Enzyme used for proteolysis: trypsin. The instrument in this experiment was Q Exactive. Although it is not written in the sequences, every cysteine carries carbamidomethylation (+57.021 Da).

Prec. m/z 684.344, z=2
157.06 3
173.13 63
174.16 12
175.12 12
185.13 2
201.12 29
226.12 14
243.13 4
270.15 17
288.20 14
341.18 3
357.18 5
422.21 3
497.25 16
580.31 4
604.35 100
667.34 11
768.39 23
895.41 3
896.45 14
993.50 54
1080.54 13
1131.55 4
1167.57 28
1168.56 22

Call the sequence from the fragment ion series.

At charge 2+, a precursor m/z of 684.344 gives a neutral mass of 1366.673 Da.

Start at 19.018 (water plus a proton) and follow the y series from the C-terminus:
y1 175.12: +156.10 = R
y2 288.20: +113.08 = L/I
y4 580.31: +292.11 = perhaps E + Y (order unknown)
y5 667.34: +87.03 = S
y6 768.39: +101.05 = T
y7 896.45: +128.06 = Q
y8 993.50: +97.05 = P
y9 1080.54: +87.04 = S
y10 1167.57: +87.03 = S
Mass difference, last y ion to MH+: 200.11 = perhaps L/I + S, or T + V (order unknown)

These singly charged ions give only part of the sequence: [200.11 Da]SSPQTS[292.11 Da]LR. L is written for L/I.

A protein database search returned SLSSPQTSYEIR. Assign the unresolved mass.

200.11 Da is SL, whose residues add up to 200.116.
292.11 Da is YE, whose residues add up to 292.106.
Whole peptide: calculated 1366.673 Da, measured 1366.673.

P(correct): 0.99
Identified fragments: 173.13 a2, 993.50 y8, 201.12 b2, 1167.57 y10, 768.39 y6, 270.15 b3-H2O, 497.25 y8++, 226.12 internal PQ, 288.20 y2, 896.45 y7, 1080.54 y9, 175.12 y1, 667.34 y5, 357.18 b4-H2O, 243.13 internal EI, 580.31 y4